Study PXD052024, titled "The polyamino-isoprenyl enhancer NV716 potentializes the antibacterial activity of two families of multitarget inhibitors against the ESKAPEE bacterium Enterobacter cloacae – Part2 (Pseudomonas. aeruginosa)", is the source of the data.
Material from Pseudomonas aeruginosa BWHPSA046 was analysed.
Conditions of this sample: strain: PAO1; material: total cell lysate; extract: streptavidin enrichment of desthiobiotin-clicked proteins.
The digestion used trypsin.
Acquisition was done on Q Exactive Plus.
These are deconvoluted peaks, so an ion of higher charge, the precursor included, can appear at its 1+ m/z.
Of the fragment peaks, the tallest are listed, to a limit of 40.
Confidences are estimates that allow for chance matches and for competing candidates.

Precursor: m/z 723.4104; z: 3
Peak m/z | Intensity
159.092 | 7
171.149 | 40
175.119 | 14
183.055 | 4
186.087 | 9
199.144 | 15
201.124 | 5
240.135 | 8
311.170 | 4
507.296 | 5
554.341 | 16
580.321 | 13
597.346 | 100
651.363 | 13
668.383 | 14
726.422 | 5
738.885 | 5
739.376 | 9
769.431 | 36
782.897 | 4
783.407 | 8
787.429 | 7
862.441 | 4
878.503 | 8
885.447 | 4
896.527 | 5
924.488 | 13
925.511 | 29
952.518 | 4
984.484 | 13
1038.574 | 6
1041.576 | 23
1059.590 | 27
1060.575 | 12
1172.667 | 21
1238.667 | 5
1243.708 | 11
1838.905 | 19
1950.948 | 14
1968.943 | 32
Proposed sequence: ANVTKPVVSYIAGVTAPPGK[+43.0058]R
ID confidence: tentative
Lower-ranked matches: none close
Measured neutral mass: 2167.209 Da
Annotation: 597.346 y5; 171.149 internal-VV-CO; 769.431 y7; 1059.590 b10; 1041.576 b10-H2O; 1172.667 b11; 199.144 internal-VV; 668.383 y6; 175.119 y1; 580.321 y5-NH3; 651.363 y6-NH3; 1243.708 b12; 186.087 b2; 878.503 b9-H2O; 896.527 b9; 201.124 internal-VT